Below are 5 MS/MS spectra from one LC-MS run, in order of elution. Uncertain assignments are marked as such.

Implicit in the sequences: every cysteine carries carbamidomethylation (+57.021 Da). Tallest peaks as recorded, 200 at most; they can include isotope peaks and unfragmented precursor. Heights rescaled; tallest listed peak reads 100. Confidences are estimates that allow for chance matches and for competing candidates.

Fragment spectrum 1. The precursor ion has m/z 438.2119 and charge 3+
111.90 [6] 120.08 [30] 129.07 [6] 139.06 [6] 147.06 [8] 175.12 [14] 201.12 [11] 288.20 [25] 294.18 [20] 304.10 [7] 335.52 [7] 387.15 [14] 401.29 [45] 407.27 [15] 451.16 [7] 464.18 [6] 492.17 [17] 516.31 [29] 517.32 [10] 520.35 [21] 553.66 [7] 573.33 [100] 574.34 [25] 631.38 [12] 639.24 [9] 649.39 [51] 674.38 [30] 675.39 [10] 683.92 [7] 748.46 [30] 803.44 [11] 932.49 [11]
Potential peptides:
  TTCEFTGDILR, 99%
Assignments: imm(F) (120.08) | y(1) (175.12) | y(2) (288.20) | y(3) (401.29) | a(4) (464.18) | b(4) (492.17) | y(4) (516.31) | y(5) (573.33) | y(5) M+1 (574.34) | b(5) (639.24) | y(6) (674.38) | y(7)-H2O (803.44) | y(8)-H2O (932.49)

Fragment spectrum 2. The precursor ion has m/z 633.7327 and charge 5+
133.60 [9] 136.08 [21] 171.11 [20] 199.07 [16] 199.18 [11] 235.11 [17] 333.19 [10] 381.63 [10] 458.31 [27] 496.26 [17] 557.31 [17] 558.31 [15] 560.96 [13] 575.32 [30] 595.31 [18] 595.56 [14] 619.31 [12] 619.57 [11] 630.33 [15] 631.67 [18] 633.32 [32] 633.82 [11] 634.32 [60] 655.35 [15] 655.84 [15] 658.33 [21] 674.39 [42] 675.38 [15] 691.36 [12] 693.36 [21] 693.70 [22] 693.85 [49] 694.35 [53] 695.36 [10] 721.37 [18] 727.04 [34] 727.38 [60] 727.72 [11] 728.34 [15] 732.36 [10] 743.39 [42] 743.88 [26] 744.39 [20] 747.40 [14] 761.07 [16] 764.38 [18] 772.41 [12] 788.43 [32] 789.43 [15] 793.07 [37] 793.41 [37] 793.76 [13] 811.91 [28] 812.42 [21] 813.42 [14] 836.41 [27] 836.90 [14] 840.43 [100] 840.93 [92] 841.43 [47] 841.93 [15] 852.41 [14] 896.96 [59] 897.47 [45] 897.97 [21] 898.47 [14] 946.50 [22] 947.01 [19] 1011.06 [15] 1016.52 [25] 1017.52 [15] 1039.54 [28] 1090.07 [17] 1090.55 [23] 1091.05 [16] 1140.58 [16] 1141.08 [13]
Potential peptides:
  KTFPTVNPTTGEVIGHVAEGDRADVDLAVR, 90%
Source protein: Aldehyde dehydrogenase X, mitochondrial (Aldh1b1, Q66HF8)
Assignments: int. IG (171.11) | y(4) (458.31) | b(5)-H2O (557.31) | b(5) (575.32) | p-NH3^5 (630.33) | y(12)^2 (658.33) | b(6) (674.39) | b(6) M+1 (675.38) | y(20)^3 (693.36) | y(13)^2 (693.85) | y(13)^2 M+1 (694.35) | y(21)^3 (727.04) | y(21)^3 M+1 (727.38) | y(14)^2 (743.39) | y(14)^2 M+1 (743.88) | b(7) (788.43) | b(7) M+1 (789.43) | y(23)^3 (793.07) | y(23)^3 M+1 (793.41) | y(15)^2 (811.91) | y(15)^2 M+1 (812.42) | b(16)^2 (840.43) | b(16)^2 M+1 (840.93) | b(16)^2 M+2 (841.43) | b(16)^2 M+3 (841.93) | y(17)^2 (896.96) | y(17)^2 M+1 (897.47) | y(17)^2 M+2 (897.97) | y(17)^2 M+3 (898.47) | y(18)^2 (946.50) | y(18)^2 M+1 (947.01) | y(20)^2 (1039.54) | y(22)^2 (1140.58) | y(22)^2 M+1 (1141.08)

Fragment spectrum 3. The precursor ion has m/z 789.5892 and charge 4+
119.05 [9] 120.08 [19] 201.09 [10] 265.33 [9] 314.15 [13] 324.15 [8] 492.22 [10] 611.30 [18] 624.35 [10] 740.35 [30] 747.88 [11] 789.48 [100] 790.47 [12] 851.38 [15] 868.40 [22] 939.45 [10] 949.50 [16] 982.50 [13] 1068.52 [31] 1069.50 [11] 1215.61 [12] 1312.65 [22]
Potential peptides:
  CKLEEM[+15.9949]GFQDSDGDSQPFSLQETYEAK, 60%
Assignments: imm(F) (120.08) | y(5) (611.30) | y(6) (740.35) | y(7)-NH3 (851.38) | y(7) (868.40) | y(9) (1068.52) | y(10) (1215.61) | y(11) (1312.65)

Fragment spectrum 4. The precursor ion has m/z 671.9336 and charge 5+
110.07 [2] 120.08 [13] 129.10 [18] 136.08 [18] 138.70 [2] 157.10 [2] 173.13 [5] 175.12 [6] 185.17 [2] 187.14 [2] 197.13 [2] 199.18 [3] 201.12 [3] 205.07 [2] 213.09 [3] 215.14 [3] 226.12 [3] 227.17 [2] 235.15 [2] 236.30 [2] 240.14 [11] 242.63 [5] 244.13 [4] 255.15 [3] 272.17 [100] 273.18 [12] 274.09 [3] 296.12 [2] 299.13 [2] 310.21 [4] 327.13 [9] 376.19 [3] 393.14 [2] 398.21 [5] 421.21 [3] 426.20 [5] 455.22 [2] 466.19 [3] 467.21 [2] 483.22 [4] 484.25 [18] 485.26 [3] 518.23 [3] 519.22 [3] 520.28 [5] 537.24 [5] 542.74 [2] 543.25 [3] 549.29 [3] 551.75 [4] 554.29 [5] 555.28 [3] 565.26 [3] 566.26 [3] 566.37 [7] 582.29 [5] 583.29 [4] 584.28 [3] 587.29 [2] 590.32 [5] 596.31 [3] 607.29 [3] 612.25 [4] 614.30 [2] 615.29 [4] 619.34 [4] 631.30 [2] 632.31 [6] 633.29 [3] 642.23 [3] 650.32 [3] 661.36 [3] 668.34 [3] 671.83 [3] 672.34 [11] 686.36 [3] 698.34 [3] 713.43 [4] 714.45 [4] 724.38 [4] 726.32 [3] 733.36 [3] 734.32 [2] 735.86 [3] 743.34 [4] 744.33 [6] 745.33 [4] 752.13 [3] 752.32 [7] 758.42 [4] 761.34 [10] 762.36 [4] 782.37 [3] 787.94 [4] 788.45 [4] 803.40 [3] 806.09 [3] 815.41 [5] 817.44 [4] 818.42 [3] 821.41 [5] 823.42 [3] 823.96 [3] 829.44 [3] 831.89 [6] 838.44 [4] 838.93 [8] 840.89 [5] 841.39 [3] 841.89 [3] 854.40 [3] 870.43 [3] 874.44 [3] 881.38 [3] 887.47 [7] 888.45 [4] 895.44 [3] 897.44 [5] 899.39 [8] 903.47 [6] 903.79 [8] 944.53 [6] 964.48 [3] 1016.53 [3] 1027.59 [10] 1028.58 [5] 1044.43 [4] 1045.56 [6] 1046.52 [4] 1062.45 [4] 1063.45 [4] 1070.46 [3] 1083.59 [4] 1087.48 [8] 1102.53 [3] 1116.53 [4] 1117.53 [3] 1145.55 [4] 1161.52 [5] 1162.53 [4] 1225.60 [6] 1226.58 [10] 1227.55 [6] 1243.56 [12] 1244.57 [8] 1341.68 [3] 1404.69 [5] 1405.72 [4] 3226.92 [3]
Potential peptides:
  EKYDTDFYVLDKYPLAVRPFYTM[+15.9949]PDPR, 90%
Source protein: Aspartate--tRNA ligase, cytoplasmic (Dars1, P15178)
Assignments: imm(F) (120.08) | imm(Y) (136.08) | y(1) (175.12) | b(2)-H2O (240.14) | y(4)^2 (242.63) | y(2)-NH3 (255.15) | y(2) (272.17) | y(2) M+1 (273.18) | b(3) (421.21) | y(4) (484.25) | y(4) M+1 (485.26) | b(4)-H2O (518.23) | int. LDKY (520.28) | y(5) (631.30) | p-H2O^5 (668.34) | y(12)^2 (733.36) | b(6) (752.32) | y(14)-H2O^2 (829.44) | b(13)-H2O^2 (831.89) | y(14)^2 (838.44) | b(13)^2 (840.89) | b(13)^2 M+1 (841.39) | b(13)^2 M+2 (841.89) | b(7)-H2O (881.38) | b(7) (899.39) | b(8)-H2O (1044.43) | b(8) (1062.45) | b(8) M+1 (1063.45) | b(9) (1161.52)

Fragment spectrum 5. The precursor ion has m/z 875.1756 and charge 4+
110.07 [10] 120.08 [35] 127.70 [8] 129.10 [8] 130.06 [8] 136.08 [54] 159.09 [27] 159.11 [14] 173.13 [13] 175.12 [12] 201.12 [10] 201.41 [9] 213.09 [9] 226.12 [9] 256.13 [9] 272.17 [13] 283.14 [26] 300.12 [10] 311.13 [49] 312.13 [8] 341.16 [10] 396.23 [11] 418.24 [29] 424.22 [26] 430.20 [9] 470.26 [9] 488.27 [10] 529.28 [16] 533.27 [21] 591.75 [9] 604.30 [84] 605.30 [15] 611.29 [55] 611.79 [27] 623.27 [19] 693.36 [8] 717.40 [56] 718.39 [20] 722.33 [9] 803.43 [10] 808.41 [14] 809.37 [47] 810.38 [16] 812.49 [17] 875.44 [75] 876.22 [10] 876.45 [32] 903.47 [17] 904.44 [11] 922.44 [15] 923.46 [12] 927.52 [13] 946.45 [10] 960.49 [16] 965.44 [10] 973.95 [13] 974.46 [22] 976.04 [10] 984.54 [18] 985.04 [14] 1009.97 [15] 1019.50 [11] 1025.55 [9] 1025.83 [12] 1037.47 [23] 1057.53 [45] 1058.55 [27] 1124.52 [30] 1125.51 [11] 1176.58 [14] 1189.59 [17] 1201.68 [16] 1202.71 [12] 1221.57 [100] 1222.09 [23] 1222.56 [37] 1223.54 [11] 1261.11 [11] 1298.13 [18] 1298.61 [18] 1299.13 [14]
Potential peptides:
  [-17.0265]-QGAALASVGQLHLAWHEGLDQCDPGWLADGSVR, 90%
Assignments: imm(H) (110.07) | imm(W) (159.09) | y(1) (175.12) | a(4) (283.14) | b(4) (311.13) | int. PGW (341.16) | a(5) (396.23) | y(4) (418.24) | b(5) (424.22) | y(10)^2 (529.28) | y(5) (533.27) | y(6) (604.30) | y(7) (717.40) | b(16)-H2O^2 (803.43) | y(8) (903.47) | y(9) (960.49) | b(27)^3 (965.44) | b(20)^2 (1019.50) | y(10) (1057.53) | b(25)^2 (1298.13)

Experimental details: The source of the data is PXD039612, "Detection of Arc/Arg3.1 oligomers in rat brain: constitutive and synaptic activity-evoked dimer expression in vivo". The sample was taken from Rattus norvegicus. The study asks whether Arc/Arg3.1 forms oligomers in mammalian brain, using in situ crosslinking, Arc immunoprecipitation and SDS-PAGE. Gel bands matching Arc monomer, dimer or oligomer sizes were excised and analysed by LC-MS/MS to confirm Arc in them. Dentate gyrus tissue after LTP induction in rats was compared with contralateral control tissue by immunoblotting. Proteins were digested with trypsin. Instrument and fragmentation method: Orbitrap Exploris 480, HCD.